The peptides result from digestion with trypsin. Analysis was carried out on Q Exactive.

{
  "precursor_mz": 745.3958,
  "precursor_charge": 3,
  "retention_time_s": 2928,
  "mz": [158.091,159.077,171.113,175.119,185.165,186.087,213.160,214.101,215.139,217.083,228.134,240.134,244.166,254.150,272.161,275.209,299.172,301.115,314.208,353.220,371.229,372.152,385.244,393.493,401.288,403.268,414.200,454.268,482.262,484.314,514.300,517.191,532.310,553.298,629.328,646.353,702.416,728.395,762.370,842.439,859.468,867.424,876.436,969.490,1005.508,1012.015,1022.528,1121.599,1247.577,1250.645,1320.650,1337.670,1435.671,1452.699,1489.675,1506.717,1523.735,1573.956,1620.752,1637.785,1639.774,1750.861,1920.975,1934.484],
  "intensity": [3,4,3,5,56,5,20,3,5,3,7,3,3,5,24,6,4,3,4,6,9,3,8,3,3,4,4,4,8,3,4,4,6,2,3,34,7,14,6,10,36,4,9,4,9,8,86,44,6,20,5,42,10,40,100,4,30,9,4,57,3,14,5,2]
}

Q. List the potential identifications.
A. VITGILNADSEVYNVNEQKK [very high, 99%]

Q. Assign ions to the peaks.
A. {"275.209": "y2", "403.268": "y3", "532.310": "y4", "646.353": "y5", "859.468": "y7", "1022.528": "y8", "1121.599": "y9", "1250.645": "y10", "1337.670": "y11", "1452.699": "y12", "1523.735": "y13", "762.370": "y13++", "1637.785": "y14", "1750.861": "y15", "1920.975": "y17", "213.160": "b2", "314.208": "b3", "371.229": "b4", "484.314": "b5", "514.300": "y4-H2O", "629.328": "y5-NH3", "728.395": "y6-NH3", "842.439": "y7-NH3", "1005.508": "y8-NH3", "1320.650": "y11-NH3", "1435.671": "y12-NH3", "1506.717": "y13-NH3", "1620.752": "y14-NH3", "867.424": "y15-NH3++", "353.220": "b4-H2O", "185.165": "a2", "159.077": "int TG", "171.113": "int GI", "186.087": "int NA", "215.139": "int IT", "217.083": "int SE", "228.134": "int LN", "254.150": "int ITG-H2O", "272.161": "int ITG", "299.172": "int LNA", "301.115": "int NAD", "372.152": "int NEQ", "385.244": "int ITGI", "414.200": "int LNAD"}

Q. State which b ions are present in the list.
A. b2, b3, b4 and b5.

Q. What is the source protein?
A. Elongation factor G (fusA, A0A0B7GUM4, Treponema phagedenis), residues 322 to 341.

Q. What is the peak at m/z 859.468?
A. The ion at m/z 859.468 is y7, corresponding to the last 7 residues (NVNEQKK), charge 1+.